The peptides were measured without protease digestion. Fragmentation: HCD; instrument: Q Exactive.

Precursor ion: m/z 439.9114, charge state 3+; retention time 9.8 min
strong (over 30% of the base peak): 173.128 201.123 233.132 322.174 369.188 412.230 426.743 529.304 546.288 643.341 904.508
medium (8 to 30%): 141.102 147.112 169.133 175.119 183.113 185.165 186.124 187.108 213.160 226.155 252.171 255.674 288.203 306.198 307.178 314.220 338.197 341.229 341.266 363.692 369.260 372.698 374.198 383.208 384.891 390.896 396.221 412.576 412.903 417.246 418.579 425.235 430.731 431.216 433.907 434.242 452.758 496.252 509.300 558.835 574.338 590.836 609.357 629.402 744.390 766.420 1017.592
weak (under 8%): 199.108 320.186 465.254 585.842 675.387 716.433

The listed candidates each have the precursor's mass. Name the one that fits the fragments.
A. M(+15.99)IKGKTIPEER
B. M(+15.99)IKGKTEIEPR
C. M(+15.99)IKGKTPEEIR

Option: C; peptide: M(+15.99)IKGKTPEEIR.

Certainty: confident, 99%
Annotated peaks:
643.341,y5
322.174,y5^2
546.288,y4
233.132,a2
529.304,y9^2
417.246,y3
288.203,y2
175.119,y1
574.338,b5
418.579,p-CH4SO^3
434.242,p-H2O^3 M+1
433.907,p-H2O^3
338.197,b6^2
744.390,y6
363.692,y6-H2O^2
372.698,y6^2
314.220,internal KGK
585.842,y10^2
465.254,y8^2
675.387,b6